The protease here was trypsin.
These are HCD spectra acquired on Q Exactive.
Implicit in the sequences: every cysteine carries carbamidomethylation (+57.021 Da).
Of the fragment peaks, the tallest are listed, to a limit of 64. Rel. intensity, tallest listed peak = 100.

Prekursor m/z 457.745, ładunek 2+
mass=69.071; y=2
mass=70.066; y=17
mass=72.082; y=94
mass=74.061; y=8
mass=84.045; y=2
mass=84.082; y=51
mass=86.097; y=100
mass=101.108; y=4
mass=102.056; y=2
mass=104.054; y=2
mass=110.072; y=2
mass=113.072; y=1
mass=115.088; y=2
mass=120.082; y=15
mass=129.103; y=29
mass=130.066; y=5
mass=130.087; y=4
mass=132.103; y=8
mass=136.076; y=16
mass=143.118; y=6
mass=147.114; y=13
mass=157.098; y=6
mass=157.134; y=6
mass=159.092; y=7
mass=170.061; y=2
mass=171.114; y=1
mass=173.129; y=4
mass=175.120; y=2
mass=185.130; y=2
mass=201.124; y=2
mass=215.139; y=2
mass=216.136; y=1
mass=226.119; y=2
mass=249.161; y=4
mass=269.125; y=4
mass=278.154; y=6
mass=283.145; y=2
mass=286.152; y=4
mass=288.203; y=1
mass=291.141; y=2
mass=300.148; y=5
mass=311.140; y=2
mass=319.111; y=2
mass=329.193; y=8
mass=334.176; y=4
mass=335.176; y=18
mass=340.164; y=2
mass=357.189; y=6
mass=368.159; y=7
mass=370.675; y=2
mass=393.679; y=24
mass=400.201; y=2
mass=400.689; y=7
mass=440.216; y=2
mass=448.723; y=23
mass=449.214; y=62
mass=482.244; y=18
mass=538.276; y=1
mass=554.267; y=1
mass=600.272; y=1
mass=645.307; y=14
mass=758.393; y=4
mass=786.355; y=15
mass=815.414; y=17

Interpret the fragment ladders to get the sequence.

Taking the precursor at m/z 457.745 with its charge of 2+, we get a neutral mass of 913.475 Da.

Series: y; read from: C-terminus; start: water plus a proton (19.018):
y1 147.114: +128.096 = K
y2 278.154: +131.040 = M
y3 335.176: +57.022 = G
y4 482.244: +147.068 = F
y5 645.307: +163.063 = Y
y6 758.393: +113.086 = L/I
y7 815.414: +57.021 = G
How far from the last y ion to MH+? 99.07 = V

Match: VGIYFGMK, calculated mass 913.473 Da. The ladders do not distinguish L from I.

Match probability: 99%
Peak identities: 147.114 y1, 278.154 y2, 335.176 y3, 482.244 y4, 645.307 y5, 758.393 y6, 815.414 y7, 157.098 b2, 130.087 y1-NH3, 129.103 a2, 143.118 int GI-CO, 171.114 int GI, 283.145 int YF-CO, 311.140 int YF, 334.176 int GIY, 368.159 int YFG, 72.082 immonium V, 84.082 immonium K-NH3, 86.097 immonium L/I, 101.108 immonium K, 104.054 immonium M, 120.082 immonium F, 136.076 immonium Y